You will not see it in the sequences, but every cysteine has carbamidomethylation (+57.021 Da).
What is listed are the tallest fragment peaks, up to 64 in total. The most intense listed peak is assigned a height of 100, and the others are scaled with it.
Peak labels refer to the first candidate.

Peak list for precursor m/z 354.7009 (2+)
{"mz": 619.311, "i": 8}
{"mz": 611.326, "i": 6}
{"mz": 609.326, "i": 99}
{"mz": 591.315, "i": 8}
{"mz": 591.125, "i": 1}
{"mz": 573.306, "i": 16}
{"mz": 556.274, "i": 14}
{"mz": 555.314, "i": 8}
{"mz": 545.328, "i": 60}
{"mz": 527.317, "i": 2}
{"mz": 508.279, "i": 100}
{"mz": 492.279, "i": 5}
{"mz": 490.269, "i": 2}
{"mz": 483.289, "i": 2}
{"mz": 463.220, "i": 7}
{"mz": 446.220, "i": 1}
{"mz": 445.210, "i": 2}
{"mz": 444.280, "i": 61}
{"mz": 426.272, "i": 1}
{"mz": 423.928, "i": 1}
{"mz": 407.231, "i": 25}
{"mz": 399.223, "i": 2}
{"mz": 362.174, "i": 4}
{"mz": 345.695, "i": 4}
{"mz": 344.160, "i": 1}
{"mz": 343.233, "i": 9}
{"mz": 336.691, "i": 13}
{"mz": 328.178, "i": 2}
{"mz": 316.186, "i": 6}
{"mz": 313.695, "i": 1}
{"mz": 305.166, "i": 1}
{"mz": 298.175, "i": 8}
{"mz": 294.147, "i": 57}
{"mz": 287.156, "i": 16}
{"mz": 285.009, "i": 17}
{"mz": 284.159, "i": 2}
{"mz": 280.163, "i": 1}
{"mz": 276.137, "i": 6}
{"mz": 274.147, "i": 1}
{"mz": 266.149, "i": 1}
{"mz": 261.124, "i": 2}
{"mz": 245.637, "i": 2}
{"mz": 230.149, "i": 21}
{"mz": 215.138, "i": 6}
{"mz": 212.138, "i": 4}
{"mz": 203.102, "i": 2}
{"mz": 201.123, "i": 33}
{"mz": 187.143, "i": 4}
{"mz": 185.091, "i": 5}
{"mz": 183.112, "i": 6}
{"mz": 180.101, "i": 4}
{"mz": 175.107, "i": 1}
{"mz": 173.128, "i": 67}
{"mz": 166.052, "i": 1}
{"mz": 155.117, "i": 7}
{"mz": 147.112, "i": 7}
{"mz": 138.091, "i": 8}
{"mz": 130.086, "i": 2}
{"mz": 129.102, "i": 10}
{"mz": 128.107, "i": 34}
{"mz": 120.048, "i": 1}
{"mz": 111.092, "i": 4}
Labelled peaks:
y1 +K 147.112
y2 +M(ox) 294.147
y3 +L 407.231
y4 +T 508.279
y5 +T 609.326
y5²⁺ 305.166
b2 +VT 201.123
y1-H2O 129.102
y1-NH3 130.086
y2-CH4SO 230.149
y2-H2O 276.137
y3-CH4SO 343.233
y4-CH4SO 444.280
y4-H2O 490.269
y4-H2O²⁺ 245.637
y5-CH4SO 545.328
y5-H2O 591.315
b2-H2O 183.112
b3-H2O 284.159
a2 173.128
prec-H2O²⁺ 345.695
internal-TT-CO 175.107
internal-TT-H2O 185.091
internal-TL-CO 187.143
internal-TT 203.102
internal-TL 215.138
internal-LM(ox) 261.124
internal-TTL-H2O 298.175
internal-TTL 316.186
internal-TLM(ox)-H2O 344.160
internal-TLM(ox) 362.174
internal-TTLM(ox) 463.220
Peptide candidates: {"VTTLM(ox)K": 0.99}
Theoretical neutral mass: 707.3888 Da; Observed mass: 707.387 Da; Order not fixed by the main ion series: none

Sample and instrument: The material is from Homo sapiens. The digestion used trypsin. These are HCD spectra.